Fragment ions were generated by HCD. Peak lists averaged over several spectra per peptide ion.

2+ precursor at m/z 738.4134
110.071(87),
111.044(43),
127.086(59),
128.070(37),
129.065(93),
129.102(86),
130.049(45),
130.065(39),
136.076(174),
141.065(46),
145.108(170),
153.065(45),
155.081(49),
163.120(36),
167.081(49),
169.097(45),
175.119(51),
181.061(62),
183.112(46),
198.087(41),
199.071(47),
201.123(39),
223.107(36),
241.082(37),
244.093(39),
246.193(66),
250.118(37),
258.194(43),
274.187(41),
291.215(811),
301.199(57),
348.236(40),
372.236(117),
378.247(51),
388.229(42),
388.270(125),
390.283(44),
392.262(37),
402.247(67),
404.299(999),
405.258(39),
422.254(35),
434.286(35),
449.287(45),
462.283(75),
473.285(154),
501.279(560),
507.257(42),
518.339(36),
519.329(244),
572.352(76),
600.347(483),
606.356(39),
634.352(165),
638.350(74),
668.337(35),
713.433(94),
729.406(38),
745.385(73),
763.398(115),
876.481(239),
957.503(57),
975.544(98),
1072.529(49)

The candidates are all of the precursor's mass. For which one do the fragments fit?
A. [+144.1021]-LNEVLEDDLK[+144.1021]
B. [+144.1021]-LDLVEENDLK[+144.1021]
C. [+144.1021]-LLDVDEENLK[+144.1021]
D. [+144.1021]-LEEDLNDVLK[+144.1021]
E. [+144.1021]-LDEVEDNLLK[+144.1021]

The answer is [+144.1021]-LNEVLEDDLK[+144.1021], option A.

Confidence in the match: almost certain
Peaks accounted for: y1 +K[+144.1021] 291.215, y2 +L 404.299, y3 +D 519.329, y4 +D 634.352, y5 +E 763.398, y6 +L 876.481, y7 +V 975.544, b1 +[+144.1021]-L 258.194, b2 +N 372.236, b3 +E 501.279, b4 +V 600.347, b5 +L 713.433, b7 +ED 957.503, b8 +D 1072.529, y1-NH3 274.187, y5-H2O 745.385, a3 473.285, a4 572.352, parent-H2O^2 729.406, NE internal 244.093, cleaved tag 145.108